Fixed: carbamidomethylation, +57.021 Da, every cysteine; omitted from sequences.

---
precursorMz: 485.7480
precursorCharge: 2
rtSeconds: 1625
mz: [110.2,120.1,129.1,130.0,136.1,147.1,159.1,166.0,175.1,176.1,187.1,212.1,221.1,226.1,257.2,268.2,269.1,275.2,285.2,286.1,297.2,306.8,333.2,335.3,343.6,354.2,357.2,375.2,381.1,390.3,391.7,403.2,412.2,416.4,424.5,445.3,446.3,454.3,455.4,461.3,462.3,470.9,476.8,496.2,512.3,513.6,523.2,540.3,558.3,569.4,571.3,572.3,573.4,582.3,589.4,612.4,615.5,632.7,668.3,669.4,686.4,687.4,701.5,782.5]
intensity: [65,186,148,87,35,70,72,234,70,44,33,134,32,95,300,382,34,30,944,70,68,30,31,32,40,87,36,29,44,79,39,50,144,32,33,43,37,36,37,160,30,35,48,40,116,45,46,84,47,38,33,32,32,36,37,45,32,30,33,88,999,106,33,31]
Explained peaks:
| m/z | ion |
|---|---|
| 147.1 | y_1+ +K |
| 333.2 | y_2+ +W |
| 390.3 | y_3+ +G |
| 461.3 | y_4+ +A |
| 589.4 | y_5+ +Q |
| 686.4 | y_6+ +P |
| 412.2 | y_7++ +H |
| 285.2 | b_2+ +FH |
| 129.1 | y_1-H2O+ |
| 571.3 | y_5-H2O+ |
| 669.4 | y_6-NH3+ |
| 257.2 | a_2+ |
| 354.2 | a_3+ |
| 110.2 | imm(H) |
| 159.1 | imm(W) |
| 462.3 | y_4+ M+1 |
| 687.4 | y_6+ M+1 |
Match: FHPQAGWK
Certainty: firm, 99%
Theoretical neutral mass: 969.4821 Da
Bond coverage: 7 of 7
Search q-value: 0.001
Neutral mass: 969.481 Da

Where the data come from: The study's record names Rhizobium sp. Leaf68 and Sphingomonas sp. Leaf257. Protease for the digest: trypsin. Recorded with HCD fragmentation (instrument: Orbitrap Fusion). Fragment masses are of low resolution, good to about 0.5 m/z.